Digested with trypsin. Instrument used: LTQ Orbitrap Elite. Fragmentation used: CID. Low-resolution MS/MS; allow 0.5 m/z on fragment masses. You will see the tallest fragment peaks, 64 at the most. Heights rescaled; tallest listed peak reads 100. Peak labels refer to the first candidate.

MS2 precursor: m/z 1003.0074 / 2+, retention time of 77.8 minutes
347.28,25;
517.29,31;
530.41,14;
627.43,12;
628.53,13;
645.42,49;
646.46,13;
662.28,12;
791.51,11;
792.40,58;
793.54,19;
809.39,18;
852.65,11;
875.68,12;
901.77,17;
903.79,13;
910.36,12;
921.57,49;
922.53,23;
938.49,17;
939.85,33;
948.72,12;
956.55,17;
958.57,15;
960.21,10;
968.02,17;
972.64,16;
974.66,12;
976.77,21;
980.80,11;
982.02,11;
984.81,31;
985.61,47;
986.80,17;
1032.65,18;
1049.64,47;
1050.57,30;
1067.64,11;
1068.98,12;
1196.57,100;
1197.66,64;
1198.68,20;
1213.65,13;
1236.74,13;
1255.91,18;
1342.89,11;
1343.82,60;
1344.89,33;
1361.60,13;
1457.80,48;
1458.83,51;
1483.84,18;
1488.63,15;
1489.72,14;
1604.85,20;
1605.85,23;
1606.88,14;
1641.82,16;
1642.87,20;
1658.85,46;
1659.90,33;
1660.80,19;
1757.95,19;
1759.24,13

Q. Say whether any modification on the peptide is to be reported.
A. No modifications to list.

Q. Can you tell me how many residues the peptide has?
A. The peptide has 17 residues.

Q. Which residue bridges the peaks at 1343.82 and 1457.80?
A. The peaks are 113.98 apart, matching asparagine (N) with residue mass 114.04.

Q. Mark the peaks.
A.
347.28  y3 +VTK
517.29  y5 +GI
645.42  y6 +Q
921.57  y8 +EF
1049.64  y9 +Q
1196.57  y10 +F
1343.82  y11 +F
1457.80  y12 +N
1604.85  y13 +F
974.66  y16 2+ +ETL
662.28  b6
809.39  b7 +F
956.55  b8 +F
1213.65  b10 +QE
1488.63  b12 +FQ
1658.85  b14 +GI
1757.95  b15 +V
627.43  y6-H2O
1032.65  y9-NH3
530.41  b5-H2O
791.51  b7-H2O
938.49  b8-H2O
1641.82  b14-NH3
792.40  b7-NH3 or y7
646.46  y6 isotope
922.53  y8 isotope
1050.57  y9 isotope
1197.66  y10 isotope
1344.89  y11 isotope
1458.83  y12 isotope
1489.72  b12 isotope
1605.85  y13 isotope
1642.87  b14-NH3 isotope
1659.90  b14 isotope

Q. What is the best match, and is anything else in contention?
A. GETLFNFFQEFQGIVTK 99%

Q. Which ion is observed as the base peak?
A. The m/z 1196.57 peak is y10, meaning the last 10 residues (FQEFQGIVTK), charge 1+.

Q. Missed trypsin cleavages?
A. It has none.